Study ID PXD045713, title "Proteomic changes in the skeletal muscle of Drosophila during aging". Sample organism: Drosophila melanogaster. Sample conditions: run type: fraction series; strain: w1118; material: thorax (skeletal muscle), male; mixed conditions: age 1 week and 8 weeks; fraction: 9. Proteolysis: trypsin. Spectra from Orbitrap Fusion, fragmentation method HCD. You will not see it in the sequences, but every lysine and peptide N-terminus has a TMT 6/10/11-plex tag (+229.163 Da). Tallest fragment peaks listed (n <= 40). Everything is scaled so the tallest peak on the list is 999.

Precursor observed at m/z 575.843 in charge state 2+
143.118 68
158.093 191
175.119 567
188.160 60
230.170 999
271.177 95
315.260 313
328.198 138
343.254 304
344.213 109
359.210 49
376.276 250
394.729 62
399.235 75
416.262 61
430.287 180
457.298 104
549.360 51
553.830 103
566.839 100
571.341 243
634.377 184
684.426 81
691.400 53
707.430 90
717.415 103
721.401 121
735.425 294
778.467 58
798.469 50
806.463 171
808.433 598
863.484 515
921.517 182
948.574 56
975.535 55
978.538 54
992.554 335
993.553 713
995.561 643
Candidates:
1. ISFGTAGLR (confidence 99%)
Modified residues: only the fixed ones | Formula: C49[13C]4H88N13[15N]O14 | Share of listed intensity explained: 61% | Bond coverage: 7 of 8 | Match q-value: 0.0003 | From protein: AT28824p (Pgm2a, Q86NU8) | Order not fixed by the main ion series: F3-G4
Fragment matches: intact tag (230.17); y8 (808.43); y1 (175.12); b7 (863.48); a1 (315.26); b1 (343.25); b5 (735.43); y1-17 (158.09); b4 (634.38); b2 (430.29); b6 (806.46); y3-17 (328.20); y7 (721.40); b5-18 (717.42); precursor-18^2 (566.84); y2-17 (271.18); a5 (707.43); y4-17 (399.24); y4 (416.26); a6 (778.47); a3 (549.36)